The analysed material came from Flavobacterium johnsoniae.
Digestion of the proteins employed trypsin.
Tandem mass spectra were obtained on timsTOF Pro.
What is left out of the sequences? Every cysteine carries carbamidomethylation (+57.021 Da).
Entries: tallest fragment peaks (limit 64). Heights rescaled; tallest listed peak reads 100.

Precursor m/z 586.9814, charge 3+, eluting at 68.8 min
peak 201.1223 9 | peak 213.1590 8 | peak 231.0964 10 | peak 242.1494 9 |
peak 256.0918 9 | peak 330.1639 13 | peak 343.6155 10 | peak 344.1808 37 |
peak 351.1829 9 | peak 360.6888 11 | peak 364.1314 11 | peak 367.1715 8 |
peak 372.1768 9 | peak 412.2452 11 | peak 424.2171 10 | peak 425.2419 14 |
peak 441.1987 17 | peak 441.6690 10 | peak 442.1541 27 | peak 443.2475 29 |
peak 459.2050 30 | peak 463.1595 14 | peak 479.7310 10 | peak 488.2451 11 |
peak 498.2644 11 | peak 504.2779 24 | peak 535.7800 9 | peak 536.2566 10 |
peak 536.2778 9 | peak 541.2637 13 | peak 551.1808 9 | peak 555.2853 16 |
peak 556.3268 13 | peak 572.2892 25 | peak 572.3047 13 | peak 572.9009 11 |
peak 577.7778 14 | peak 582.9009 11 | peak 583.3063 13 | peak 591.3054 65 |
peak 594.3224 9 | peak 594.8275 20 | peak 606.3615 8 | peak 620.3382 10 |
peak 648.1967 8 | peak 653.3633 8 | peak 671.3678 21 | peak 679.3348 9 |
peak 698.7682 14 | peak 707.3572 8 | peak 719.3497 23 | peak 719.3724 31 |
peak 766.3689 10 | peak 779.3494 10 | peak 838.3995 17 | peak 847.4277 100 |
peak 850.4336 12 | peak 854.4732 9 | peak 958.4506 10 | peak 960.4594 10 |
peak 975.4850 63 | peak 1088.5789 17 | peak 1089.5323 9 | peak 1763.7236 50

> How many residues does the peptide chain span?
Residues: 15.

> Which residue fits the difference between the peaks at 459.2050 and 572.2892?
It works out to 113.0842, which fits leucine or isoleucine (L/I) (residue mass 113.0841).

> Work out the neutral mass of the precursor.
Multiplying (m/z − 1.00728) by 3 gives a neutral mass of 1757.922 Da.

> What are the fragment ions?
y7 (847.4277), y5 (591.3054), y8 (975.4850), ITE internal (344.1808), y6 (719.3724), b4 (459.2050), TEIV internal (443.2475), b5 (572.2892), y4 (504.2779), b6 (671.3678), b4-H2O (441.1987), y9 (1088.5789), b3 (330.1639), y8(2+) (488.2451), IQQQ internal (498.2644), y8-NH3(2+) (479.7310), y7(2+) (424.2171), TE internal (231.0964), y8-NH3 (958.4506), IQ internal (242.1494), y6-H2O(2+) (351.1829), a2 (201.1223), y9-NH3(2+) (536.2778), y9-H2O(2+) (535.7800), y10(2+) (594.3224), b6-H2O (653.3633), IV internal (213.1590)

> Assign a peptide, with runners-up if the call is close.
DITEIVIQQQSESLR (secure)

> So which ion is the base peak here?
m/z 847.4277, ion y7, the last 7 residues (QQSESLR), charge 1+.

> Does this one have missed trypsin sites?
Missed cleavages: none.

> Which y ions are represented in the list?
y4, y5, y6, y7, y8, y9 and y10.

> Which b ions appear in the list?
b3, b4, b5 and b6.